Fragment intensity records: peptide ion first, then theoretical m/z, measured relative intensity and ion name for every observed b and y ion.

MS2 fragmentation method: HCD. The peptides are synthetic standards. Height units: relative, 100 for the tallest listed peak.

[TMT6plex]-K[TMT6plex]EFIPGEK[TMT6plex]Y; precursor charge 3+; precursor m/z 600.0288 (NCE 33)
358.739   35.7 b2^2+
411.732   28.6 y5^2+
432.273   85.7 b3^2+
488.815   71.4 b4^2+
539.339   7.1 y2
725.403   14.3 y4
822.456   100.0 y5
863.539   7.1 b3
976.623   14.3 b4

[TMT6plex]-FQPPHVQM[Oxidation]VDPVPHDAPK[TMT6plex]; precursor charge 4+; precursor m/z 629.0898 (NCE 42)
237.168   1.0 y2^2+
266.155   2.0 y5^3+
376.276   39.0 y1
377.239   15.0 b1
398.729   31.0 y5^2+
418.734   74.0 b5^2+
447.256   23.0 y6^2+
468.269   23.0 b6^2+
473.328   100.0 y2
505.297   84.0 b2
532.298   53.0 b7^2+
544.366   50.0 y3
602.350   6.0 b3
605.816   17.0 b8^2+
655.350   4.0 b9^2+
659.393   32.0 y4
699.403   1.0 b4
712.863   17.0 b10^2+
713.361   15.0 b17^3+
796.451   6.0 y5
836.462   12.0 b5
893.504   8.0 y6
935.530   4.0 b6
1063.589   1.0 b7

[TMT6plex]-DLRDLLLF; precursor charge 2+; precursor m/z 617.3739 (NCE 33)
166.086   15.0 y1
279.170   25.0 y2
345.197   38.0 b1
365.208   62.0 b4^2+
421.750   23.0 b5^2+
458.281   3.0 b2
478.292   65.0 b6^2+
505.338   3.0 y4
534.834   100.0 b7^2+
729.409   5.0 b4
776.466   1.0 y6
842.493   2.0 b5
889.551   30.0 y7
955.577   11.0 b6
1068.661   4.0 b7

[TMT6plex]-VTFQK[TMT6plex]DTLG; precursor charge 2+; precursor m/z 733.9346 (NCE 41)
329.239   72.0 b1
430.286   57.0 b2
531.839   9.0 b5^2+
577.355   41.0 b3
589.353   100.0 b6^2+
639.877   22.0 b7^2+
696.419   8.0 b8^2+
705.413   45.0 b4
762.456   37.0 y5
890.514   22.0 y6
1037.583   20.0 y7
1138.631   37.0 y8

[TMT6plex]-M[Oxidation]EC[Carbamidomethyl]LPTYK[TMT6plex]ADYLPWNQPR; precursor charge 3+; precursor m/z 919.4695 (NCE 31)
175.119   7.1 y1
272.172   14.3 y2
377.206   7.1 b1
400.230   7.1 y3
506.248   3.6 b2
514.273   3.6 y4
666.279   3.6 b3
749.396   10.7 b8^2+
779.363   14.3 b4
784.914   10.7 b9^2+
797.405   75.0 y6
808.941   14.3 y11^2+
842.428   67.9 b10^2+
890.473   17.9 y12^2+
910.489   50.0 y7
923.960   28.6 b11^2+
980.502   50.0 b12^2+
989.523   57.1 y14^2+
1046.065   17.9 y15^2+
1073.553   100.0 y8
1122.068   3.6 b14^2+
1126.080   21.4 y16^2+
1179.089   7.1 b15^2+
1188.580   21.4 y9
1190.601   28.6 y17^2+
1243.118   7.1 b16^2+
1259.617   35.7 y10
1291.645   7.1 b17^2+
1616.875   3.6 y11

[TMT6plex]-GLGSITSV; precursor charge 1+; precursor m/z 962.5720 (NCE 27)
287.192   11.0 b1
306.166   1.0 y3
400.276   37.0 b2
457.297   17.0 b3
544.329   50.0 b4
657.413   100.0 b5
676.388   4.0 y7
758.461   77.0 b6
845.493   49.0 b7

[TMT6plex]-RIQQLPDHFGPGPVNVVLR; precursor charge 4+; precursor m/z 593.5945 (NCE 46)
175.119   41.1 y1
193.639   5.4 b1^2+
288.203   8.9 y2
314.211   12.5 b3^2+
378.240   48.2 b4^2+
386.271   12.5 b1
387.271   10.7 y3
406.570   5.4 b8^3+
434.782   26.8 b5^2+
483.308   10.7 b6^2+
486.340   7.1 y4
499.355   10.7 b2
540.822   100.0 b7^2+
600.383   21.4 y5
609.351   7.1 b8^2+
627.414   16.1 b3
699.451   10.7 y6
755.473   21.4 b4
796.504   10.7 y7
853.525   17.9 y8
868.557   8.9 b5
950.578   5.4 y9
1007.600   5.4 y10
1080.636   14.3 b7

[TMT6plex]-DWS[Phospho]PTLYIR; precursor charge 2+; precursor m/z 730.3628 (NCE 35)
175.119   54.0 y1
288.203   11.0 y2
345.197   73.0 b1
451.266   26.0 y3
531.276   13.0 b2
564.350   8.0 y4
665.398   5.0 y5
762.451   100.0 y6
1172.523   4.0 b7

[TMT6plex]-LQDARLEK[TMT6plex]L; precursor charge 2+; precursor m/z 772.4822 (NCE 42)
343.254   41.0 b1
407.243   3.0 b5^2+
444.297   4.0 y5^2+
471.313   29.0 b2
479.816   66.0 y6^2+
489.360   27.0 y2
528.306   5.0 b7^2+
537.329   8.0 y7^2+
586.340   100.0 b3
601.359   7.0 y8^2+
618.402   19.0 y3
657.377   16.0 b4
706.935   10.0 b8^2+
731.486   25.0 y4
813.478   13.0 b5
926.562   5.0 b6
958.625   56.0 y6
1055.605   21.0 b7
1073.652   12.0 y7
1201.710   10.0 y8

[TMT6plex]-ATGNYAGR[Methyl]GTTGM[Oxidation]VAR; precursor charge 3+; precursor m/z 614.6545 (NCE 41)
175.119   100.0 y1
246.156   12.0 y2
301.207   27.0 b1
345.224   14.0 y3
402.255   13.0 b2
459.276   36.0 b3
517.783   6.0 b8^2+
546.293   4.0 b9^2+
573.319   94.0 b4
596.817   5.0 b10^2+
647.341   5.0 b11^2+
675.852   59.0 b12^2+
736.383   37.0 b5
749.370   14.0 b13^2+
807.420   25.0 b6
834.422   5.0 b15^2+
864.441   20.0 b7
978.515   4.0 y9

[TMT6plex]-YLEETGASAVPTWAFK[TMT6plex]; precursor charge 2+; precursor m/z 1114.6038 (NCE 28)
376.276   19.0 y1
393.234   15.0 b1
506.318   11.0 b2
523.344   18.0 y2
594.381   18.0 y3
635.360   16.0 b3
764.403   20.0 b4
780.461   7.0 y4
865.450   17.0 b5
881.508   3.0 y5
922.472   10.0 b6
978.561   100.0 y6
993.509   21.0 b7
1077.629   15.0 y7
1080.541   13.0 b8
1148.667   9.0 y8
1151.578   20.0 b9
1235.699   14.0 y9
1250.647   79.0 b10
1363.757   10.0 y11
1448.747   2.0 b12
1464.805   6.0 y12
1593.847   2.0 y13
1634.826   1.0 b13
1722.890   2.0 y14
1835.974   2.0 y15